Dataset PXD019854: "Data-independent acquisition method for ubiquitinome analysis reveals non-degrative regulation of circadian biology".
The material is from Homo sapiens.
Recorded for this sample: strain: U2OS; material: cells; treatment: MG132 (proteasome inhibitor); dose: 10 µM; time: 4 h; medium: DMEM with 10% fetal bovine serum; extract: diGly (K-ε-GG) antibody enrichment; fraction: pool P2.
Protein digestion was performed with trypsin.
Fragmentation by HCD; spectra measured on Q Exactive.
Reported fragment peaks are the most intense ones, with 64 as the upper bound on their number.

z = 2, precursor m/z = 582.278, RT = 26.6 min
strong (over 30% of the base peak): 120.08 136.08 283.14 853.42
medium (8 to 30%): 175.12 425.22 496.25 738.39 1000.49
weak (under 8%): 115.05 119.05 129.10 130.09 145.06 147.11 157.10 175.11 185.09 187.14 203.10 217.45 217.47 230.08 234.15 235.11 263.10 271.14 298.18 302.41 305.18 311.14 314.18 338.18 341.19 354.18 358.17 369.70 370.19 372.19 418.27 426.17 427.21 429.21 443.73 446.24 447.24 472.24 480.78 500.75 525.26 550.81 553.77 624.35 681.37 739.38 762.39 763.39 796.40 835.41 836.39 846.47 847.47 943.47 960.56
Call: YFDK(gg)ASYR
Assignment confidence: confident, 99%
Not ruled out: none close
Formula: C53H74N14O16
Bond coverage: 7 of 7
Species: Homo sapiens
Precursor neutral mass: 1162.541 Da
Order taken from the database: none
Peaks accounted for: [(175.12, "y1"), (338.18, "y2"), (425.22, "y3"), (496.25, "y4"), (738.39, "y5"), (369.70, "y5^2"), (853.42, "y6"), (427.21, "y6^2"), (1000.49, "y7"), (500.75, "y7^2"), (311.14, "b2"), (426.17, "b3"), (835.41, "y6-18"), (836.39, "y6-17"), (283.14, "a2"), (235.11, "FD-28 internal"), (263.10, "FD internal"), (314.18, "K(gg)A internal"), (358.17, "DK(gg) internal"), (429.21, "DK(gg)A internal"), (120.08, "F immonium"), (136.08, "Y immonium")]